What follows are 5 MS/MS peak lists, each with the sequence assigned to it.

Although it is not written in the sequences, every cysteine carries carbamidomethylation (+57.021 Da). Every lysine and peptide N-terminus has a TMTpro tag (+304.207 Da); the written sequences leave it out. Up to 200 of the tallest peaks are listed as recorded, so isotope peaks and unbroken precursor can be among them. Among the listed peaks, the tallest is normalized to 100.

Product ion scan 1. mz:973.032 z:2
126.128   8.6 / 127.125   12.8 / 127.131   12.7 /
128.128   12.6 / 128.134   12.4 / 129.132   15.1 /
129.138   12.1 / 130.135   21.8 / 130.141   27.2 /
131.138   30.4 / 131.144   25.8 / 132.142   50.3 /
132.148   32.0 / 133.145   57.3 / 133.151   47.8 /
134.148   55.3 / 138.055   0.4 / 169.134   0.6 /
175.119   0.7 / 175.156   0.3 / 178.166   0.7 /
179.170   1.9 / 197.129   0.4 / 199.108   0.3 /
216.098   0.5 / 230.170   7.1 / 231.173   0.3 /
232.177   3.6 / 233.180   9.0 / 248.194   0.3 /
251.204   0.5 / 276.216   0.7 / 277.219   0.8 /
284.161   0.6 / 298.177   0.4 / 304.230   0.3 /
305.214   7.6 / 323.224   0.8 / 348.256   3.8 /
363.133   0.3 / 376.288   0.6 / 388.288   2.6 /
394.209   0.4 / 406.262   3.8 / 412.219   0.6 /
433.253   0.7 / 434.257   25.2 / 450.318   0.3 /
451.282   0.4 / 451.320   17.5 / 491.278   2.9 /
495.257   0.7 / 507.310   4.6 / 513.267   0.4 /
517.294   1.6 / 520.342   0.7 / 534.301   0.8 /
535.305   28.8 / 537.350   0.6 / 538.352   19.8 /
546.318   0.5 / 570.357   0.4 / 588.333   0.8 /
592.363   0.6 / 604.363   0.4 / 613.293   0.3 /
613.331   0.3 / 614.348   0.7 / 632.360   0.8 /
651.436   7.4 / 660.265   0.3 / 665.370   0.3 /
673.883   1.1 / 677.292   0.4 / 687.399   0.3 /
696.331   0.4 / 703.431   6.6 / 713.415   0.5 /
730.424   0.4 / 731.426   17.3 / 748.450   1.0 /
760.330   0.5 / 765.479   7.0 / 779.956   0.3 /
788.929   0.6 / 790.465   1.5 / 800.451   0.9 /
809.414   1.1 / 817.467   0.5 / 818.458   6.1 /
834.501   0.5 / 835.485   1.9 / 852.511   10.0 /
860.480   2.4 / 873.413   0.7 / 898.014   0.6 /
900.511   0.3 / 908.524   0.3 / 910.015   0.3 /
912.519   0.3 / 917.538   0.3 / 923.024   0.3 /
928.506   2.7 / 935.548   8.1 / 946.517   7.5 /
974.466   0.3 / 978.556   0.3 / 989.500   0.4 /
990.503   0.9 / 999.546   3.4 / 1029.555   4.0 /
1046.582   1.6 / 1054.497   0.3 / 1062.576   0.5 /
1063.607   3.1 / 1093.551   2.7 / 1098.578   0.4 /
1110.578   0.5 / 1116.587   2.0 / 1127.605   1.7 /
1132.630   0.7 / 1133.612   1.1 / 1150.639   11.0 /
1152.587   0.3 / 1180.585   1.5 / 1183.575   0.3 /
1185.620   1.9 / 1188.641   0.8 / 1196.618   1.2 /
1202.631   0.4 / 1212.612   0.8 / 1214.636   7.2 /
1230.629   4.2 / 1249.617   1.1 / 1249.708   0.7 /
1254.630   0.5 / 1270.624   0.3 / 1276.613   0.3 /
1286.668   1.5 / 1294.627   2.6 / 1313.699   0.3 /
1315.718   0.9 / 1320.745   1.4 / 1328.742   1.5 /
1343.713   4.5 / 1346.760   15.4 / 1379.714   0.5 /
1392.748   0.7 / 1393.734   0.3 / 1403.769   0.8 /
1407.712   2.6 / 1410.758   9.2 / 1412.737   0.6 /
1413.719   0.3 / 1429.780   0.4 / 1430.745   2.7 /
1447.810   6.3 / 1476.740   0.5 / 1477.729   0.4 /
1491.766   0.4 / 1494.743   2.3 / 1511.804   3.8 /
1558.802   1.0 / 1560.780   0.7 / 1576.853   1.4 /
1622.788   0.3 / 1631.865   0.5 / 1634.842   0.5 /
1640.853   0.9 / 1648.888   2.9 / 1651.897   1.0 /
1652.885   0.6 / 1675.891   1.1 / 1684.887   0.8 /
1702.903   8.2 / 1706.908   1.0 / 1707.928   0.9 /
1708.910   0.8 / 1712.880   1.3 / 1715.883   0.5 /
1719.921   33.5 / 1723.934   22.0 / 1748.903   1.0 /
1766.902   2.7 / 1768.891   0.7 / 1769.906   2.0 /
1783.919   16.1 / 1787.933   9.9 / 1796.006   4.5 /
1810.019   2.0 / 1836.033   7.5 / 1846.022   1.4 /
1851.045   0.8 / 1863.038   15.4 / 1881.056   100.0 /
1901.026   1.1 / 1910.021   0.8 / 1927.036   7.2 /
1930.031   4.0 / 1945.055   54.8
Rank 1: ETPVSQM(ox)SNLSK
Chance of being right: 0.99
Close rivals: -
Formula: C70[13C]14H143N17[15N]4O28S
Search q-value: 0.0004
Neutral mass: 1944.049 Da
What each peak is:
- y1, 451.32
- y2, 538.35
- y3, 651.44
- y4, 765.48
- y5, 852.51
- y6, 999.55
- y7, 1127.61
- y8, 1214.64
- y9, 1313.70
- y10, 1410.76
- y11, 1511.80
- b1, 434.26
- b2, 535.31
- b3, 632.36
- b4, 731.43
- b5, 818.46
- b6, 946.52
- b7, 1093.55
- b8, 1180.59
- b9, 1294.63
- b10, 1407.71
- b11, 1494.74
- y2-H2O, 520.34
- y4-NH3, 748.45
- y5-H2O, 834.50
- y5-NH3, 835.49
- y6-CH4SO, 935.55
- y7-CH4SO, 1063.61
- y7-NH3, 1110.58
- y8-CH4SO, 1150.64
- y8-H2O, 1196.62
- y9-CH4SO, 1249.71
- y10-CH4SO, 1346.76
- y10-H2O, 1392.75
- y10-NH3, 1393.73
- y11-CH4SO, 1447.81
- b2-H2O, 517.29
- b3-H2O, 614.35
- b4-H2O, 713.42
- b5-H2O, 800.45
- b6-H2O, 928.51
- b7-CH4SO, 1029.56
- b8-CH4SO, 1116.59
- b9-CH4SO, 1230.63
- b9-H2O, 1276.61
- b10-CH4SO, 1343.71
- b11-CH4SO, 1430.75
- b11-H2O, 1476.74
- a1, 406.26
- a2, 507.31
- a3, 604.36
- a4, 703.43
- a5, 790.47
- a8, 1152.59
- a10, 1379.71
- p, 1945.06
- internal PVS, 284.16
- internal TPV, 298.18
- internal SQM(ox), 363.13
- internal PVSQ, 412.22
- whole tag, 305.21
- tag reporter, 126.13
- tag reporter, 127.13
- tag reporter, 127.13
- tag reporter, 128.13
- tag reporter, 128.13
- tag reporter, 129.13
- tag reporter, 129.14
- tag reporter, 130.14
- tag reporter, 130.14
- tag reporter, 131.14
- tag reporter, 131.14
- tag reporter, 132.14
- tag reporter, 132.15
- tag reporter, 133.15
- tag reporter, 133.15
- tag reporter, 134.15

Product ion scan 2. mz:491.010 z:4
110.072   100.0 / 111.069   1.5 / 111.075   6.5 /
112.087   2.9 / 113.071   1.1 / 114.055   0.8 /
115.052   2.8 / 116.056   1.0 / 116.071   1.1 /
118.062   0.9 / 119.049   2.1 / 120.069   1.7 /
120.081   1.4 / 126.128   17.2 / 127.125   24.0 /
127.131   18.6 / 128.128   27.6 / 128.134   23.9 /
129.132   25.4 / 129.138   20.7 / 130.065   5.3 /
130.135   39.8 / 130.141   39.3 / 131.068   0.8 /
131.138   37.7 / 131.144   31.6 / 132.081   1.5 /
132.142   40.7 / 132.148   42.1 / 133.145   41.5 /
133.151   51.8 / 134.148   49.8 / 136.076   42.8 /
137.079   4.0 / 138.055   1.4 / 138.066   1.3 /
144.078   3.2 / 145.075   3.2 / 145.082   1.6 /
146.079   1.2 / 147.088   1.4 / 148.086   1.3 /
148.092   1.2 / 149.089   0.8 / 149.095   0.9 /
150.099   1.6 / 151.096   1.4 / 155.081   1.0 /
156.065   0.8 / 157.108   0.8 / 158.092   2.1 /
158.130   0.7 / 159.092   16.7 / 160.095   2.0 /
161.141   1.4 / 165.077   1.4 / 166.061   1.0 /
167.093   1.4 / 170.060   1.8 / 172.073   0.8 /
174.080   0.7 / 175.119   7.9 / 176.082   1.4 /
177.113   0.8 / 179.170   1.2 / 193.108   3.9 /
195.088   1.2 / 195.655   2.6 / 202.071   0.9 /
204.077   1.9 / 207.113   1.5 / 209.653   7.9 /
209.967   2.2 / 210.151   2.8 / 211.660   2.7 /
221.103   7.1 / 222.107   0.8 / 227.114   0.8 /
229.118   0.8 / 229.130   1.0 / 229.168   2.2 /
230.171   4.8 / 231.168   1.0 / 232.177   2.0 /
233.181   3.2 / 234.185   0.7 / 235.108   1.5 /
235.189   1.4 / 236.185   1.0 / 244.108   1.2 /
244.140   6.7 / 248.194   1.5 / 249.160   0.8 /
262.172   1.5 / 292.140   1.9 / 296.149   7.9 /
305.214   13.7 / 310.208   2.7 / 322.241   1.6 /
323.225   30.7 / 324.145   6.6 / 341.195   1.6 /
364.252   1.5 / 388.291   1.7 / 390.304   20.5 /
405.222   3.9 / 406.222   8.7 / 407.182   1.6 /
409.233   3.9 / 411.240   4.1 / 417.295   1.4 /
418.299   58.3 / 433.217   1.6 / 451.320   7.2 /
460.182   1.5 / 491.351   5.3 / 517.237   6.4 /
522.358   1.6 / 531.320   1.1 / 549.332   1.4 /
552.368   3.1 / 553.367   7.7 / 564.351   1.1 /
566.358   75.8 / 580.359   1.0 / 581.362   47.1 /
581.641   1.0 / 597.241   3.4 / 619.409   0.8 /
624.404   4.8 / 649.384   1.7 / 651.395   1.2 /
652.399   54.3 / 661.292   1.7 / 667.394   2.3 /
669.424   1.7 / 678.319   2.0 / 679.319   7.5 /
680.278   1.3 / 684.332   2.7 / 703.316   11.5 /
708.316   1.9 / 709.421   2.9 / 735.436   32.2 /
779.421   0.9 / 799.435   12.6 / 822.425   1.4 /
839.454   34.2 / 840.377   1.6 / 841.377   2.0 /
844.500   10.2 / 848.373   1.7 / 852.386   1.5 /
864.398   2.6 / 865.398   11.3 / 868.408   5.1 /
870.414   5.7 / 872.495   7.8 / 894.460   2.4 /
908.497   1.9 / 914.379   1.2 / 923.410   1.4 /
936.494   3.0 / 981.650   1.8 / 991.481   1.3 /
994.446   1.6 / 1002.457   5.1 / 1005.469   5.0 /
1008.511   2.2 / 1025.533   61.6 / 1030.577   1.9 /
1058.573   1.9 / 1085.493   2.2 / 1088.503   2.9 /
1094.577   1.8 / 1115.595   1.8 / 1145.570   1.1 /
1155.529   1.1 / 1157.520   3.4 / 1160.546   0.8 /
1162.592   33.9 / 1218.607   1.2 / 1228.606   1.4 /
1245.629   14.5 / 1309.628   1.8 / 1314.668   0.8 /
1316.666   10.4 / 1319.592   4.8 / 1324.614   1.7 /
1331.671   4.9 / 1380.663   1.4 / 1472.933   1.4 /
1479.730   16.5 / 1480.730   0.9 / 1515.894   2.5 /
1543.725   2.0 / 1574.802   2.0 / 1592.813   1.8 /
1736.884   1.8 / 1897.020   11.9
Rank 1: IMSYM(ox)YQLCK
Chance of being right: 0.85
Close rivals: -
Formula: C75[13C]14H143N15[15N]4O23S3
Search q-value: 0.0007
Neutral mass: 1960.011 Da
What each peak is:
- y1, 451.32
- y6, 1162.59
- y9, 1543.73
- b1, 418.30
- b4, 799.44
- y6-NH3, 1145.57
- y9-CH4SO, 1479.73
- a1, 390.30
- immonium Y, 136.08
- whole tag, 305.21
- tag reporter, 126.13
- tag reporter, 127.13
- tag reporter, 127.13
- tag reporter, 128.13
- tag reporter, 128.13
- tag reporter, 129.13
- tag reporter, 129.14
- tag reporter, 130.14
- tag reporter, 130.14
- tag reporter, 131.14
- tag reporter, 131.14
- tag reporter, 132.14
- tag reporter, 132.15
- tag reporter, 133.15
- tag reporter, 133.15
- tag reporter, 134.15
- immonium Y iso1, 137.08
- y9-CH4SO iso1, 1480.73

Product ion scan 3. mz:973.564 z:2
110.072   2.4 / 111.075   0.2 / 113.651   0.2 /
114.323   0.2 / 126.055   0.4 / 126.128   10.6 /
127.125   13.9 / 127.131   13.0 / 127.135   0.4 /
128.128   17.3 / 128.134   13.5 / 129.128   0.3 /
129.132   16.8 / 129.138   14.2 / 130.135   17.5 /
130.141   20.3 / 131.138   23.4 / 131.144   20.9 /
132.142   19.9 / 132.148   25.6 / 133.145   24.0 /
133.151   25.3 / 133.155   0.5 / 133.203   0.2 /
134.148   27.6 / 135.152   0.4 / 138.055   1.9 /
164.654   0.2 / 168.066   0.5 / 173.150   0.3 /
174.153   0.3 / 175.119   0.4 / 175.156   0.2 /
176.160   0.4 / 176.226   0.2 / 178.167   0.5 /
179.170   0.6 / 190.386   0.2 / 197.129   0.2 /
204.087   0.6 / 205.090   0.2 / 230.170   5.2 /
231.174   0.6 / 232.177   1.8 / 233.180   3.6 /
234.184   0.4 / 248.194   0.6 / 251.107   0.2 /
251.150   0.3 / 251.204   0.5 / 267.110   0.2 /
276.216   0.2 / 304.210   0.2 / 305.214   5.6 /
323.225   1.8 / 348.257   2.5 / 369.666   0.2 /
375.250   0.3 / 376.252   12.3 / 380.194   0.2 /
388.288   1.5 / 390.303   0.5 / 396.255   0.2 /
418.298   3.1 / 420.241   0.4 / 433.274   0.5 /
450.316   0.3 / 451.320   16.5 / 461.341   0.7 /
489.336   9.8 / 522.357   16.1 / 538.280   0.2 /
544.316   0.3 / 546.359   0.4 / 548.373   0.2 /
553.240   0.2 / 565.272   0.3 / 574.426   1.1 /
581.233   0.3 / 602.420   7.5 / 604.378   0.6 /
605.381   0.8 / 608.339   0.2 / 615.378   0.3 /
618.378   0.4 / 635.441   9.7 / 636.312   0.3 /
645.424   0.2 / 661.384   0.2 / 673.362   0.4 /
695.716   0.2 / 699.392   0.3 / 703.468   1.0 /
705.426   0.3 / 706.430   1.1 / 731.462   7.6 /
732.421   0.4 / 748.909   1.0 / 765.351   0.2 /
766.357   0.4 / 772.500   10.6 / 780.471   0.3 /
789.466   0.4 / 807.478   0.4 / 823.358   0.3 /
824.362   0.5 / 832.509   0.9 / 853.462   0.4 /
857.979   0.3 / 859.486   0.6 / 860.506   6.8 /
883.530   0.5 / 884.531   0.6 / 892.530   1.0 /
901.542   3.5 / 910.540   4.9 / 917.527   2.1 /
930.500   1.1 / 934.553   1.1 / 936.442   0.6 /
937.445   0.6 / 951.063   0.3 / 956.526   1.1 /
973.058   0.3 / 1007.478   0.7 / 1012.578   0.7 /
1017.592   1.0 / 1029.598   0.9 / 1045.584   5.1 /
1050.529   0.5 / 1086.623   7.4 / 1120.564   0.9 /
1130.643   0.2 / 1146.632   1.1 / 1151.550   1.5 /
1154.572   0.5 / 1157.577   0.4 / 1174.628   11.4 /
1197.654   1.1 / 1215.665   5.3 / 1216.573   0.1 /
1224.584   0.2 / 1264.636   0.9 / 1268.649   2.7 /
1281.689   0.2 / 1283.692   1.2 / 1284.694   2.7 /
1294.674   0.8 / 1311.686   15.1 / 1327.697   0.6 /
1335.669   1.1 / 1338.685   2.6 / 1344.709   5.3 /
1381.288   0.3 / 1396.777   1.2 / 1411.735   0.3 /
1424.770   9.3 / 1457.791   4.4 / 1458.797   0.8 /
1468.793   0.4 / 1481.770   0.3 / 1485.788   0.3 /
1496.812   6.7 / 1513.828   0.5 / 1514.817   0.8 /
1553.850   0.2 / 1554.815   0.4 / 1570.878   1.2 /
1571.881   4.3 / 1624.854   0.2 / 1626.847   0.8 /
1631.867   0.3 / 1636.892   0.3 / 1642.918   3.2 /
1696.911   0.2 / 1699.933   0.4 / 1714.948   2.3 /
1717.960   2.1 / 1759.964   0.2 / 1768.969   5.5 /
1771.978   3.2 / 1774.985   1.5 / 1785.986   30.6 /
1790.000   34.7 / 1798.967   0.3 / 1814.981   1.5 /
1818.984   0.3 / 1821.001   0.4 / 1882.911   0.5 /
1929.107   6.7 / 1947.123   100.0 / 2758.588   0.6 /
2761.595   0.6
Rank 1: ALLEEGQEHLAK
Chance of being right: 0.99
Close rivals: -
Formula: C74[13C]14H146N18[15N]4O26
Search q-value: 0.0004
Neutral mass: 1945.113 Da
What each peak is:
- y1, 451.32
- y2, 522.36
- y3, 635.44
- y4, 772.50
- y5, 901.54
- y6, 1029.60
- y7, 1086.62
- y8, 1215.67
- y8^2+, 608.34
- y9, 1344.71
- y10, 1457.79
- y11, 1570.88
- b1, 376.25
- b2, 489.34
- b3, 602.42
- b4, 731.46
- b5, 860.51
- b6, 917.53
- b7, 1045.58
- b8, 1174.63
- b9, 1311.69
- b10, 1424.77
- y5-H2O, 883.53
- y6-NH3, 1012.58
- y8-H2O, 1197.65
- y11-NH3, 1553.85
- a1, 348.26
- a2, 461.34
- a3, 574.43
- a4, 703.47
- a5, 832.51
- a7, 1017.59
- a8, 1146.63
- a9, 1283.69
- a10, 1396.78
- internal HL, 251.15
- internal EH, 267.11
- internal EHL, 380.19
- immonium H, 110.07
- whole tag, 305.21
- tag reporter, 126.13
- tag reporter, 127.13
- tag reporter, 127.13
- tag reporter, 127.14
- tag reporter, 128.13
- tag reporter, 128.13
- tag reporter, 129.13
- tag reporter, 129.13
- tag reporter, 129.14
- tag reporter, 130.14
- tag reporter, 130.14
- tag reporter, 131.14
- tag reporter, 131.14
- tag reporter, 132.14
- tag reporter, 132.15
- tag reporter, 133.15
- tag reporter, 133.15
- tag reporter, 133.16
- tag reporter, 134.15
- tag reporter, 135.15
- immonium H iso1, 111.08
- y10 iso1, 1458.80

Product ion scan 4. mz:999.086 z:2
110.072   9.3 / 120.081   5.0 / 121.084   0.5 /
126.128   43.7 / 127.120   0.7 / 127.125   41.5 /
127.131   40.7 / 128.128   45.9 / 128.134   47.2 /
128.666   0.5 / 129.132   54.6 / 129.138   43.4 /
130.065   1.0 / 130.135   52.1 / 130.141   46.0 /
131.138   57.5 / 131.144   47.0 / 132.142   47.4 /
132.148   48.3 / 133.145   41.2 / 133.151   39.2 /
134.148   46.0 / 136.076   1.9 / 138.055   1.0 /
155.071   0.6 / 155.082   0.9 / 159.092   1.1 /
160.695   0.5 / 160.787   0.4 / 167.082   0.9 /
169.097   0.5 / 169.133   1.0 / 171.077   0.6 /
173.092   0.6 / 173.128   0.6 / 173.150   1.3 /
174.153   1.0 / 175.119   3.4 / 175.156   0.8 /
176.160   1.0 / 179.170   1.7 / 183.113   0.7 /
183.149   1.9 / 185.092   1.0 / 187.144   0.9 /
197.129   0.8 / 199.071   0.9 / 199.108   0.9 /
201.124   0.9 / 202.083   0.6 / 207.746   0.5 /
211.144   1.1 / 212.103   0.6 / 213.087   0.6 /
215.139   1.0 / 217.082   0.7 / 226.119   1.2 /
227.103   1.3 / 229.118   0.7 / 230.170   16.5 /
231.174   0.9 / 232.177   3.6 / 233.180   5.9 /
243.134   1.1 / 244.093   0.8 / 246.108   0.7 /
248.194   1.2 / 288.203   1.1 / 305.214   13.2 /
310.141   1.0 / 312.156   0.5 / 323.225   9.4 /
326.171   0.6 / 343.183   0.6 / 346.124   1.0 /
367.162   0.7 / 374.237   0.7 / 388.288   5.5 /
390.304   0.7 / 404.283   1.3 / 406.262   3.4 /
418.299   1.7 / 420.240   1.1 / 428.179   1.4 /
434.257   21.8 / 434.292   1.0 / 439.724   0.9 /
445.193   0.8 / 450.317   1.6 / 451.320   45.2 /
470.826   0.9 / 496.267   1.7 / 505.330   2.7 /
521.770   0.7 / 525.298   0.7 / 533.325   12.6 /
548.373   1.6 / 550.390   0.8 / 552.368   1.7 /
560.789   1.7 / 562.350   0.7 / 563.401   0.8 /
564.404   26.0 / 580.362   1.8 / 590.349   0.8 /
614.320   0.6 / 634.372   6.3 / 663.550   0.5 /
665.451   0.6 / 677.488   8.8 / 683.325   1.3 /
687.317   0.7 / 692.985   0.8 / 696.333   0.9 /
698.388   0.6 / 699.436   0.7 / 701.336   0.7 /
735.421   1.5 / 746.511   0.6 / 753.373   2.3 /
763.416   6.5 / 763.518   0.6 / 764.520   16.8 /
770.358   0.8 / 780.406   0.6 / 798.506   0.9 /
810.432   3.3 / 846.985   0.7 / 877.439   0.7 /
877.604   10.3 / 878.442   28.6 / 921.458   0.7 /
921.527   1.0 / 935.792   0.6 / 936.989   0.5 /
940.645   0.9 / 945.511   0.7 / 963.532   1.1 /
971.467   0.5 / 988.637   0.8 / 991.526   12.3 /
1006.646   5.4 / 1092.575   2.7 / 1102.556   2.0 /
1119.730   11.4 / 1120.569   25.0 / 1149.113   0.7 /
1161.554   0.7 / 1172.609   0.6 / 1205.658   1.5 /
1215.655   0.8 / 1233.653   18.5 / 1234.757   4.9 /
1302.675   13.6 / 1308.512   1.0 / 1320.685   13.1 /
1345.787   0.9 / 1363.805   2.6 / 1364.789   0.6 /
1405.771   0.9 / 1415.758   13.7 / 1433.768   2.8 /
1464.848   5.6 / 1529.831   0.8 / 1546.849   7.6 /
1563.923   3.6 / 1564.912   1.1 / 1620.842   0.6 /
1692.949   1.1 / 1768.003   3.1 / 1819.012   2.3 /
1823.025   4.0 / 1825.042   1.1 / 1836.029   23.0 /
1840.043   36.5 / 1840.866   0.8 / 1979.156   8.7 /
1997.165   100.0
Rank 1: EVTEDLELSILK
Chance of being right: 0.99
Close rivals: -
Formula: C77[13C]14H155N15[15N]4O29
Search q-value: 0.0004
Neutral mass: 1996.157 Da
What each peak is:
- y1, 451.32
- y2, 564.40
- y3, 677.49
- y4, 764.52
- y5, 877.60
- y6, 1006.65
- y7, 1119.73
- y8, 1234.76
- y9, 1363.81
- y10, 1464.85
- y11, 1563.92
- b1, 434.26
- b2, 533.33
- b3, 634.37
- b4, 763.42
- b5, 878.44
- b6, 991.53
- b7, 1120.57
- b8, 1233.65
- b9, 1320.69
- b10, 1433.77
- b11, 1546.85
- y1-NH3, 434.29
- y4-H2O, 746.51
- y6-H2O, 988.64
- y9-H2O, 1345.79
- b7-H2O, 1102.56
- b9-H2O, 1302.68
- b10-H2O, 1415.76
- a1, 406.26
- a2, 505.33
- a4, 735.42
- a6, 963.53
- a7, 1092.58
- a8, 1205.66
- a10, 1405.77
- p, 1997.17
- internal VT-CO, 173.13
- internal VT-H2O, 183.11
- internal VT, 201.12
- internal LE-CO, 215.14
- internal DL, 229.12
- internal LE, 243.13
- internal TED, 346.12
- internal VTED, 445.19
- whole tag, 305.21
- tag reporter, 126.13
- tag reporter, 127.12
- tag reporter, 127.13
- tag reporter, 127.13
- tag reporter, 128.13
- tag reporter, 128.13
- tag reporter, 129.13
- tag reporter, 129.14
- tag reporter, 130.14
- tag reporter, 130.14
- tag reporter, 131.14
- tag reporter, 131.14
- tag reporter, 132.14
- tag reporter, 132.15
- tag reporter, 133.15
- tag reporter, 133.15
- tag reporter, 134.15

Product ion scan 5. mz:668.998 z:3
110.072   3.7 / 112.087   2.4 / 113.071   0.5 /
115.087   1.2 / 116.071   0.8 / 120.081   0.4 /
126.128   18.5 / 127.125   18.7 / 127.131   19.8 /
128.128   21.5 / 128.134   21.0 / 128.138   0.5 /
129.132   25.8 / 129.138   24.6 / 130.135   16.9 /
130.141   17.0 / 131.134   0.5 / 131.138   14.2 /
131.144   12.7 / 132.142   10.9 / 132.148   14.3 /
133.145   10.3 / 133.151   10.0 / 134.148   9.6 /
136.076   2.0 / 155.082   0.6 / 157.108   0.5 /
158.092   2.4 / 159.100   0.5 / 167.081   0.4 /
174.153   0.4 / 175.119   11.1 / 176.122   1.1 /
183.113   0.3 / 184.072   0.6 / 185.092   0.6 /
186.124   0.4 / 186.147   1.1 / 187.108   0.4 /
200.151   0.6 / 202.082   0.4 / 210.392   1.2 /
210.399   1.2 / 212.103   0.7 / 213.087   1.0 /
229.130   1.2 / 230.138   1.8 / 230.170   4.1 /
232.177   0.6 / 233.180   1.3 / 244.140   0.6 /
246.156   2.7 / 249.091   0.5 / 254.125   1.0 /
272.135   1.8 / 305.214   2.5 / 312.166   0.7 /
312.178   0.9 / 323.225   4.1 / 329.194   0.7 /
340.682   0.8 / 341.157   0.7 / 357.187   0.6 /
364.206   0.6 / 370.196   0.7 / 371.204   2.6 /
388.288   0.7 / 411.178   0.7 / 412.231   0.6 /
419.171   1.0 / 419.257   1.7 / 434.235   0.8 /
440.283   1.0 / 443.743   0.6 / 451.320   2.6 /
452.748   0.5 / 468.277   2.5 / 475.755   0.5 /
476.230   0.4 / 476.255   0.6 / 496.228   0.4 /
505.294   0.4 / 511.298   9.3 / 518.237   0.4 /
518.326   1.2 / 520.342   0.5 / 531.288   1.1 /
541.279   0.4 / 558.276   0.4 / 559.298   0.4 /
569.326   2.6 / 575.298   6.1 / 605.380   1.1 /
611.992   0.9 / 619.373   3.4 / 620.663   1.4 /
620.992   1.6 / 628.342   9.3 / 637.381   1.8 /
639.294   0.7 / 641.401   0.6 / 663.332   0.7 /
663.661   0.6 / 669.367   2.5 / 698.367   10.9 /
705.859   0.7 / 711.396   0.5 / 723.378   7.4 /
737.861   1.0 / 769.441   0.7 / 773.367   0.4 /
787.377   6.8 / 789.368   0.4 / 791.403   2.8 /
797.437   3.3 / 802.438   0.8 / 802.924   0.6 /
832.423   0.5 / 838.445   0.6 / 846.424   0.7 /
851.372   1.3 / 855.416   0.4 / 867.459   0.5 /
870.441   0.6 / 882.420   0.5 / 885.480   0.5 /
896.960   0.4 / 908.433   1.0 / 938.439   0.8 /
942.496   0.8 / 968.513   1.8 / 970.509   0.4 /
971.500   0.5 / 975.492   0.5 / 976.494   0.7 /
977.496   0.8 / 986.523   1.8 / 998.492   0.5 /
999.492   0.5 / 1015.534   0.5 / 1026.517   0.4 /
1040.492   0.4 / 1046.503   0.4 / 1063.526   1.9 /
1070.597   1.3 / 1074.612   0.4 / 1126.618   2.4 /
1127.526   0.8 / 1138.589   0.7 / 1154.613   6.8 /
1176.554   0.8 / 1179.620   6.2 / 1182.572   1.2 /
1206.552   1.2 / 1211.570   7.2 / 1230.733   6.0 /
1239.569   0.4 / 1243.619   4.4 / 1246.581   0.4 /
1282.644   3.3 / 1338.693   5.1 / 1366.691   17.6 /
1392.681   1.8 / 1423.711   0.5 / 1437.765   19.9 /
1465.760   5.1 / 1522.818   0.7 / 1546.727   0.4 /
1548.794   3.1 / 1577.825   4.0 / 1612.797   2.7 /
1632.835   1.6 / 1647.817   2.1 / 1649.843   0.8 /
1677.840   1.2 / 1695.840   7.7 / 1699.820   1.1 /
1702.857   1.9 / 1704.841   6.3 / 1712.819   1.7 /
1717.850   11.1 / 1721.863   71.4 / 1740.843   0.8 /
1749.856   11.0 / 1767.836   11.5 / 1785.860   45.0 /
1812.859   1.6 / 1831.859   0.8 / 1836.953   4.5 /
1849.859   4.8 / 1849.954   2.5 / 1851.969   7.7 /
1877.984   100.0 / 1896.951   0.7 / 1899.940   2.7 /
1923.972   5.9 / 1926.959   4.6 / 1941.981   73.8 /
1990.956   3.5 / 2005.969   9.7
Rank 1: YTEVSNRPDVM(ox)M(ox)AR
Chance of being right: 0.90
Close rivals: -
Formula: C77[13C]7H138N22[15N]2O28S2
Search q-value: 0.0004
Neutral mass: 2003.972 Da
What each peak is:
- y1, 175.12
- y2, 246.16
- y5, 639.29
- y7, 851.37
- b1, 468.28
- b2, 569.33
- b3, 698.37
- b4, 797.44
- b7, 1154.61
- b9, 1366.69
- b10, 1465.76
- b11, 1612.80
- y1-H2O, 157.11
- y1-NH3, 158.09
- y2-NH3, 229.13
- y3-CH4SO, 329.19
- y4-CH4SO, 476.23
- y5-CH4SO, 575.30
- y7-CH4SO, 787.38
- y11-CH4SO, 1243.62
- b11-CH4SO, 1548.79
- b12-CH4SO, 1695.84
- b13-H2O, 1812.86
- a1, 440.28
- a4, 769.44
- a7, 1126.62
- a9, 1338.69
- a10, 1437.77
- immonium R-NH3, 112.09
- immonium Y, 136.08
- whole tag, 305.21
- tag reporter, 126.13
- tag reporter, 127.13
- tag reporter, 127.13
- tag reporter, 128.13
- tag reporter, 128.13
- tag reporter, 128.14
- tag reporter, 129.13
- tag reporter, 129.14
- tag reporter, 130.14
- tag reporter, 130.14
- tag reporter, 131.13
- tag reporter, 131.14
- tag reporter, 131.14
- tag reporter, 132.14
- tag reporter, 132.15
- tag reporter, 133.15
- tag reporter, 133.15
- tag reporter, 134.15
- y1 iso1, 176.12

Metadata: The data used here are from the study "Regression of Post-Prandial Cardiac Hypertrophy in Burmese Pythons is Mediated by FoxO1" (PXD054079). This one is from Python bivittatus. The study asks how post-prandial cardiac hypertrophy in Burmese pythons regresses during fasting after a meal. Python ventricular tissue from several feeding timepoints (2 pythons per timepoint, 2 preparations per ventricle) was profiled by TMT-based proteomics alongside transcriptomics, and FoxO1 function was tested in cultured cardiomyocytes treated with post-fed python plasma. The proteins had been digested by trypsin. What were the spectra measured on? Q Exactive HF-X. Charge deconvolution was applied to those fragments whose charge was readable.